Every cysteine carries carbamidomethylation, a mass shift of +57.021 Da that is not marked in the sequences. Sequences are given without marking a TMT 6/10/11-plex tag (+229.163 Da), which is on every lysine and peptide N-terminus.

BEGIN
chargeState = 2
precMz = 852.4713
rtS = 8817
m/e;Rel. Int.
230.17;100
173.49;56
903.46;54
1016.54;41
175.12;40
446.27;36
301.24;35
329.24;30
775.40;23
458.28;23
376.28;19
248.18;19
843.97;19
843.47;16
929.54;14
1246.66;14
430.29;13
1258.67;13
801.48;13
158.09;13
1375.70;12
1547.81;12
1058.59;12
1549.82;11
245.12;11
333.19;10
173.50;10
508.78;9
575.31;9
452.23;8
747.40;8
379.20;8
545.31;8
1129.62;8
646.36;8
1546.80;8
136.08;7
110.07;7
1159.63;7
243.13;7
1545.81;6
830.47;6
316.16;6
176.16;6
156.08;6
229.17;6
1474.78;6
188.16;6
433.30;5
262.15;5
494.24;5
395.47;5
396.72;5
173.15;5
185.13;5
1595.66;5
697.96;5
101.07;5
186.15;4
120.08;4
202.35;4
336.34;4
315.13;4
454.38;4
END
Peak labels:
175.12  y(1) +R
262.15  y(2) +S
333.19  y(3) +A
446.27  y(4) +I
575.31  y(5) +E
801.48  y(7) +LI
929.54  y(8) +Q
1058.59  y(9) +E
1159.63  y(10) +T
1246.66  y(11) +S
1375.70  y(12) +E
329.24  b(1) +V
458.28  b(2) +E
545.31  b(3) +S
646.36  b(4) +T
775.40  b(5) +E
903.46  b(6) +Q
1016.54  b(7) +L
1129.62  b(8) +I
1258.67  b(9) +E
158.09  y(1)-NH3
245.12  y(2)-NH3
316.16  y(3)-NH3
301.24  a(1)
430.29  a(2)
747.40  a(5)
843.47  p-H2O^2
843.97  p-NH3^2
185.13  int IA
243.13  int IE
101.07  imm. Q
230.17  intact tag
First choice: VESTEQLIEIASR (firm, 99%)
Modified residues: only the fixed ones
Calculated monoisotopic mass: 1702.9304 Da
Share of listed intensity explained: 69%

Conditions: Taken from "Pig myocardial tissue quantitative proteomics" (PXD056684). Origin (species): Sus scrofa domesticus. Sample details: strain: Large White; material: myocardial tissue. The peptides come from proteins digested with trypsin. The spectra come from Orbitrap Fusion, and fragmentation was by HCD.